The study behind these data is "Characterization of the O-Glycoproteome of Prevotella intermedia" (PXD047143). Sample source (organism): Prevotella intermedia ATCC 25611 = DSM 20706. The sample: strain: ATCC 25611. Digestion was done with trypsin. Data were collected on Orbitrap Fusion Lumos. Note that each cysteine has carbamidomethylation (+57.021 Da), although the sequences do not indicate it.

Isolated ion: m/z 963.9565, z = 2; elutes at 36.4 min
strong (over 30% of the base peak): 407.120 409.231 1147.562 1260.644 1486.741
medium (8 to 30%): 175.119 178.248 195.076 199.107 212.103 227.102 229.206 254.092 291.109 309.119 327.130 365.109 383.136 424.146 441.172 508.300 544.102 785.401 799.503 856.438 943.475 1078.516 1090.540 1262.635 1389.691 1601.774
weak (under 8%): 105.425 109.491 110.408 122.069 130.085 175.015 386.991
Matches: {"NPNDPELGFSAYNVPHR": "99%"}
Formula: C85H123N25O27
Error: -1.9 ppm
Intensity explained: 76%
Bonds covered: 13 of 16
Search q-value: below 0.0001
Order not shown by the fragments: N1-P2, Y12-N13, P15-H16
Peak identities: {"y1": 175.119, "b2-NH3": 195.076, "internal PE-CO": 199.107, "b2": 212.103, "internal PE": 227.102, "b3-NH3": 309.119, "internal PND": 327.130, "y3": 409.231, "b4-NH3": 424.146, "b4": 441.172, "y4": 508.300, "y6": 785.401, "y7": 856.438, "y8": 943.475, "y9": 1090.540, "y10": 1147.562, "y11": 1260.644, "y12": 1389.691, "y13": 1486.741, "y14": 1601.774}